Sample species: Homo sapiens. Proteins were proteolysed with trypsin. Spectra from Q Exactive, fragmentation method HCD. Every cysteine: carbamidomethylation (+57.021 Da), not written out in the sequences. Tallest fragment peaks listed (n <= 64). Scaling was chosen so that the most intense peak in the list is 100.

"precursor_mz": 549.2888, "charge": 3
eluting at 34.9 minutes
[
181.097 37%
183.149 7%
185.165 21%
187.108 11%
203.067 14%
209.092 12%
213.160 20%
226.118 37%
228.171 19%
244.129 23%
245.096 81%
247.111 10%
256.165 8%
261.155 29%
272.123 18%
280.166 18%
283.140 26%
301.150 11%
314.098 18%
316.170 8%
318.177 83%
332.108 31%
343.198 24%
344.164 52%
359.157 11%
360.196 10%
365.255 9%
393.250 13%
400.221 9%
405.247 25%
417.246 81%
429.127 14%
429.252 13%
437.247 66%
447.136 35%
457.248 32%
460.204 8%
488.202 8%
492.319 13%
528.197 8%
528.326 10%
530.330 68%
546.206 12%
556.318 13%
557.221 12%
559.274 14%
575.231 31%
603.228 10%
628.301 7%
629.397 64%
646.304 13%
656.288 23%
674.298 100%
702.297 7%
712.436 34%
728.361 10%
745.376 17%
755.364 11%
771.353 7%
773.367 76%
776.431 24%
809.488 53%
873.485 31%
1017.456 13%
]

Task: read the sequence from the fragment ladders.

Precursor neutral mass is 1644.845 Da (m/z 549.2888, charge state 3+).

Start at 19.018 (water plus a proton) and follow the y series from the C-terminus:
y2 261.155: +242.137 = a gap that could be E + L/I, or K + N
y3 318.177: +57.022 = G
y4 417.246: +99.069 = V
y5 530.330: +113.084 = L/I
y6 629.397: +99.067 = V
y7 776.431: +147.034 = M(+15.99)
y8 873.485: +97.054 = P
Last y ion to whole peptide (MH+): 772.37 = a gap that this step does not resolve

In the b series, reading runs from the N-terminus and begins at a proton (1.007):
b2 228.171: +227.164 = a gap that could be K + V
b3 343.198: +115.027 = D
b5 559.274: +216.076 = a gap that could be D + T, or E + S
b6 674.298: +115.024 = D
b7 773.367: +99.069 = V
b9 1017.456: +244.089 = a gap that could be D + E, or M(+15.99) + P

Partial sequence: [227.164]D[216.076]DVPM(+15.99)VLVG[242.137]. Any L could be I.

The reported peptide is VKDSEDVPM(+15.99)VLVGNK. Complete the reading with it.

227.164: VK, 227.163 by calculation
216.076: SE, 216.075 by calculation
242.137: NK, 242.138 by calculation
Peptide mass: 1644.839 Da (calculated).

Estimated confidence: confident
What each peak is:
261.155: y(2)
318.177: y(3)
417.246: y(4)
530.330: y(5)
629.397: y(6)
776.431: y(7)
873.485: y(8)
437.247: y(8)²⁺
228.171: b(2)
343.198: b(3)
559.274: b(5)
674.298: b(6)
773.367: b(7)
1017.456: b(9)
244.129: y(2)-NH3
301.150: y(3)-NH3
400.221: y(4)-NH3
712.436: y(7)-CH4SO
809.488: y(8)-CH4SO
405.247: y(8)-CH4SO²⁺
656.288: b(6)-H2O
755.364: b(7)-H2O
646.304: a(6)
745.376: a(7)
185.165: int VL-CO
203.067: int DS
213.160: int VL
245.096: int PM(+15.99)
247.111: int M(+15.99)V
314.098: int DSE-H2O
332.108: int DSE
344.164: int VPM(+15.99)
360.196: int M(+15.99)VL
447.136: int DSED
457.248: int PM(+15.99)VL
460.204: int KDSE
556.318: int PM(+15.99)VLV